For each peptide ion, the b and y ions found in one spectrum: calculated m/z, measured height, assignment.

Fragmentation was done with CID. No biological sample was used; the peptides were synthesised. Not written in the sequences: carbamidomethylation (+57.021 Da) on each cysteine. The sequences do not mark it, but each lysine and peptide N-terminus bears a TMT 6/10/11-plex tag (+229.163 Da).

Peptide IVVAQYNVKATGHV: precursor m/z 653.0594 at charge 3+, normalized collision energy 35
255.145 | 10 (y(2)); 312.167 | 9 (y(3)); 343.254 | 12 (b(1)); 413.214 | 7 (y(4)); 421.258 | 6 (y(6)++); 442.323 | 12 (b(2)); 470.793 | 7 (y(7)++); 484.251 | 17 (y(5)); 527.814 | 7 (y(8)++); 541.391 | 22 (b(3));
609.346 | 20 (y(9)++); 612.428 | 19 (b(4)); 673.375 | 3 (y(10)++); 708.893 | 4 (y(11)++); 737.463 | 84 (b(9)++); 740.487 | 36 (b(5)); 758.428 | 9 (y(12)++); 772.982 | 62 (b(10)++); 807.962 | 20 (y(13)++); 823.506 | 88 (b(11)++);
841.509 | 20 (y(6)); 852.016 | 100 (b(12)++); 903.550 | 12 (b(6)); 920.546 | 4 (b(13)++); 940.578 | 6 (y(7)); 1017.593 | 9 (b(7)); 1054.621 | 6 (y(8)); 1116.661 | 4 (b(8)); 1217.684 | 3 (y(9))

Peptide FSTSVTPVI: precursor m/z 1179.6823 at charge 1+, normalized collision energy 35
377.239 | 3 (b(1)); 464.271 | 4 (b(2)); 565.318 | 7 (b(3)); 652.350 | 22 (b(4)); 751.419 | 43 (b(5)); 852.466 | 100 (b(6)); 949.519 | 2 (b(7)); 1048.588 | 34 (b(8))

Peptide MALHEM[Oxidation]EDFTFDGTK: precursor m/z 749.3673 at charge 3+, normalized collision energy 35
341.699 | 5 (b(4)++); 361.211 | 1 (b(1)); 376.276 | 22 (y(1)); 398.724 | 1 (y(5)++); 406.220 | 12 (b(5)++); 432.248 | 4 (b(2)); 477.323 | 12 (y(2)); 479.738 | 26 (b(6)++); 534.345 | 87 (y(3)); 544.259 | 22 (b(7)++);
545.332 | 21 (b(3)); 601.773 | 100 (b(8)++); 644.817 | 5 (y(9)++); 649.372 | 72 (y(4)); 675.307 | 84 (b(9)++); 682.391 | 22 (b(4)); 718.334 | 42 (y(10)++); 725.831 | 42 (b(10)++); 782.856 | 3 (y(11)++); 796.440 | 64 (y(5));
799.365 | 14 (b(11)++); 811.433 | 12 (b(5)); 851.385 | 4 (y(12)++); 856.879 | 84 (b(12)++); 885.389 | 14 (b(13)++); 897.488 | 54 (y(6)); 935.913 | 12 (b(14)++); 943.446 | 1 (y(14)++); 1044.556 | 28 (y(7)); 1087.511 | 3 (b(7));
1159.583 | 8 (y(8)); 1202.538 | 3 (b(8)); 1288.626 | 4 (y(9)); 1349.607 | 3 (b(9))

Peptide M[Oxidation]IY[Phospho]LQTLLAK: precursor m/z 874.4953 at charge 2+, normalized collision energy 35
376.276 | 90 (y(1)); 377.206 | 40 (b(1)); 447.313 | 98 (y(2)); 490.290 | 13 (b(2)); 560.397 | 100 (y(3)); 673.481 | 47 (y(4)); 733.319 | 15 (b(3)); 774.529 | 52 (y(5)); 846.403 | 26 (b(4)); 902.587 | 34 (y(6));
974.462 | 26 (b(5)); 1015.671 | 35 (y(7)); 1075.510 | 8 (b(6)); 1188.594 | 26 (b(7)); 1258.701 | 38 (y(8)); 1301.678 | 55 (b(8)); 1371.785 | 58 (y(9)); 1372.715 | 68 (b(9))

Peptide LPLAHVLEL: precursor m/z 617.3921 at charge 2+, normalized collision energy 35
343.254 | 3 (b(1)); 381.247 | 51 (b(5)++); 430.781 | 62 (b(6)++); 473.297 | 4 (y(4)); 487.323 | 40 (b(7)++); 551.845 | 100 (b(8)++); 553.391 | 4 (b(3)); 610.356 | 1 (y(5)); 624.428 | 14 (b(4)); 761.487 | 9 (b(5));
860.556 | 7 (b(6)); 891.530 | 2 (y(8)); 973.640 | 1 (b(7))

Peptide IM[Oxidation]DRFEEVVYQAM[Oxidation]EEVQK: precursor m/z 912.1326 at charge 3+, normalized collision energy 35
343.254 | 8 (b(1)); 376.276 | 75 (y(1)); 490.290 | 17 (b(2)); 504.334 | 67 (y(2)); 504.765 | 17 (y(6)++); 583.789 | 17 (b(7)++); 603.403 | 42 (y(3)); 604.313 | 17 (y(8)++); 605.317 | 25 (b(3)); 633.323 | 25 (b(8)++);
682.858 | 33 (b(9)++); 685.845 | 17 (y(9)++); 732.445 | 67 (y(4)); 761.418 | 17 (b(4)); 764.389 | 58 (b(10)++); 784.913 | 8 (y(11)++); 828.419 | 75 (b(11)++); 849.435 | 8 (y(12)++); 861.488 | 58 (y(5)); 863.937 | 100 (b(12)++);
937.455 | 25 (b(13)++); 1001.976 | 25 (b(14)++); 1008.523 | 25 (y(6)); 1037.529 | 8 (b(6)); 1065.541 | 17 (y(15)++); 1066.498 | 50 (b(15)++); 1079.560 | 33 (y(7)); 1116.032 | 42 (b(16)++); 1166.571 | 17 (b(7)); 1180.061 | 33 (b(17)++);
1196.572 | 17 (y(17)++); 1265.640 | 17 (b(8)); 1364.708 | 17 (b(9)); 1370.682 | 17 (y(9))